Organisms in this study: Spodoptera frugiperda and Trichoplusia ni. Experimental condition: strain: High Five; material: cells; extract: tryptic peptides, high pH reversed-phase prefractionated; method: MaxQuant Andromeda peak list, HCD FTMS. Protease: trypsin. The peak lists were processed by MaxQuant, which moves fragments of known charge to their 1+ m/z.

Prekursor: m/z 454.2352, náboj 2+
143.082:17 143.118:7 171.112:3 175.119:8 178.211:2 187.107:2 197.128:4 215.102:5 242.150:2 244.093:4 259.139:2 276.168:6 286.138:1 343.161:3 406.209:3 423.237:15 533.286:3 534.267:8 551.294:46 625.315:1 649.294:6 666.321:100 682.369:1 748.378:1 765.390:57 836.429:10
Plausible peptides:
- AAVDQFTR (0.99)
Mods: none
Share of listed intensity explained: 97%
Bond coverage: 7 of 7
Measured neutral mass: 906.456 Da
Order not fixed by the main ion series: none
What each peak is: 143.082: b2; 143.118: internal AV-CO; 171.112: internal AV; 175.119: y1; 187.107: internal VD-CO; 215.102: internal VD; 242.150: b3; 244.093: internal DQ; 259.139: y2-NH3; 276.168: y2; 286.138: internal AVD; 343.161: internal VDQ; 406.209: y3-NH3; 423.237: y3; 533.286: y4-H2O; 534.267: y4-NH3; 551.294: y4; 649.294: y5-NH3; 666.321: y5; 765.390: y6; 836.429: y7